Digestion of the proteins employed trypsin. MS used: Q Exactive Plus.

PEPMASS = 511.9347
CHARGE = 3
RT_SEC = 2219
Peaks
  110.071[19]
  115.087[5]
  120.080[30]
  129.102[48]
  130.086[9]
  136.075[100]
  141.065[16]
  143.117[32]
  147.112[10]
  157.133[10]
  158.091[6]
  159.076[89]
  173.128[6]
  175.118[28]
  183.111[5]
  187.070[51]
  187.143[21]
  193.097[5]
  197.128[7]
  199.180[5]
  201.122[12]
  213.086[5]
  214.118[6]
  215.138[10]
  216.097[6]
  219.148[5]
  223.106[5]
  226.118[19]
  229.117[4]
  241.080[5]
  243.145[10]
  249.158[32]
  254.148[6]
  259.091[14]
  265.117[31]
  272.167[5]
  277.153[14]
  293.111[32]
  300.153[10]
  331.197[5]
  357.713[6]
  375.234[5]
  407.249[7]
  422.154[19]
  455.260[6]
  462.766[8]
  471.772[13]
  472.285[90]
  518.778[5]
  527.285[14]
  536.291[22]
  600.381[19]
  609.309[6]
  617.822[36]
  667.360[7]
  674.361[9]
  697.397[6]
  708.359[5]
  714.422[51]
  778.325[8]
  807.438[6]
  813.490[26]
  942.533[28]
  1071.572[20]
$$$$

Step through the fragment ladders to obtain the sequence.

Since the precursor at m/z 511.9347 has charge 3+, its neutral mass is 1532.782 Da.

The y series is read from the C-terminus and starts from water plus a proton (19.018):
y1 175.118: +156.100 = R
y3 375.234: +200.116 = maybe L/I + S, or T + V; order not shown
y4 472.285: +97.051 = P
y5 600.381: +128.096 = K
y6 714.422: +114.041 = N
y7 813.490: +99.068 = V
y8 942.533: +129.043 = E
y9 1071.572: +129.039 = E
Gap from the last y ion to MH+: 462.22 = a gap that this step does not resolve

From the N-terminus, the b series, with one proton (1.007) as its origin:
b? 187.070: +186.063 = maybe W, or A + D, or E + G; order not shown
b? 300.153: +113.083 = L/I

b 300.153 plus y 1071.572 differs from the neutral mass plus two protons by 163.07 = Y

Result: (186.063 Da)LYEEVNKP(200.116 Da)R, incomplete where a mass is shown. Each L may be isoleucine.

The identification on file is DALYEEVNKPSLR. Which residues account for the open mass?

Gap 186.063 -> DA (186.064)
Gap 200.116 -> SL (200.116)
Calculated mass 1532.783 Da; observed 1532.782 Da.

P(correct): 0.99
Assignments: {"175.118": "y1", "375.234": "y3", "472.285": "y4", "600.381": "y5", "714.422": "y6", "357.713": "y6 2+", "813.490": "y7", "407.249": "y7 2+", "942.533": "y8", "471.772": "y8 2+", "1071.572": "y9", "536.291": "y9 2+", "617.822": "y10 2+", "674.361": "y11 2+", "187.070": "b2", "300.153": "b3", "158.091": "y1-NH3", "455.260": "y4-NH3", "697.397": "y6-NH3", "462.766": "y8-H2O 2+", "527.285": "y9-H2O 2+", "609.309": "y10-NH3 2+", "159.076": "a2", "173.128": "int. SL-CO", "183.111": "int. SL-H2O", "201.122": "int. SL", "214.118": "int. VN", "229.117": "int. EV", "241.080": "int. EE-H2O", "243.145": "int. NK", "249.158": "int. LY-CO", "259.091": "int. EE", "265.117": "int. YE-CO", "277.153": "int. LY", "293.111": "int. YE", "422.154": "int. YEE", "136.075": "immonium Y"}